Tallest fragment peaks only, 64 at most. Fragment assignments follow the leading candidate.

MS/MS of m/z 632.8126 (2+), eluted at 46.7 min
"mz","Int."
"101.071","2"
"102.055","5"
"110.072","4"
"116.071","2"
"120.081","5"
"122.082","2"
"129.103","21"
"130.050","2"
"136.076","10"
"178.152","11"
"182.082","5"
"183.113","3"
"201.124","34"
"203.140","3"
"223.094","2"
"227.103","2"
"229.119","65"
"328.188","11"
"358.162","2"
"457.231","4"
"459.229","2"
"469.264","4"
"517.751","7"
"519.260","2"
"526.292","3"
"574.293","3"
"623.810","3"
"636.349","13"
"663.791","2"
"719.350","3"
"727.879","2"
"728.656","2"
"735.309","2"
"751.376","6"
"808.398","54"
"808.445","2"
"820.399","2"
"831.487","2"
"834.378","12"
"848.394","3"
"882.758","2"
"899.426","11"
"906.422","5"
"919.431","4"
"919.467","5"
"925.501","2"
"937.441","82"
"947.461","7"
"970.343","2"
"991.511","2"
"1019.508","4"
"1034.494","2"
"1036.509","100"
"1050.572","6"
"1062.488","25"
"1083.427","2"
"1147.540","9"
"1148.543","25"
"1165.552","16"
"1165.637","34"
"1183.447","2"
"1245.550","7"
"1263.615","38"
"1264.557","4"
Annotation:
203.140,y2
636.349,y5
751.376,y6
808.398,y7
937.441,y8
1036.509,y9
1165.552,y10
229.119,b2
328.188,b3
457.231,b4
899.426,b8
1062.488,b9
919.431,y8-H2O
1147.540,y10-H2O
201.124,a2
1034.494,a9
623.810,prec-H2O^2
358.162,EVE internal
102.055,immonium E
136.076,immonium Y
Likeliest peptide: VEVEGDNRYIA
Est. probability: 0.99
PTMs: none | Calculated mass: 1263.6095 Da | Error: +0.9 ppm | Share of listed intensity explained: 64% | Cleavages seen: 8 of 10 | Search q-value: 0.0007 | Protein match: Dolichyl-diphosphooligosaccharide--protein glycosyltransferase subunit 2 (RPN2, P04844) | Protein's organism: Homo sapiens | Observed mass: 1263.611 Da | Residues the ladder does not order: N7-R8, I10-A11

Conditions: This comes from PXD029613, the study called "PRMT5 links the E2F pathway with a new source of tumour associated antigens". The sample was taken from Homo sapiens. Conditions of this sample: strain: HCT116; material: colon cancer cells. No protease step here; the peptides were measured undigested. The peptides were measured on Orbitrap Fusion Lumos.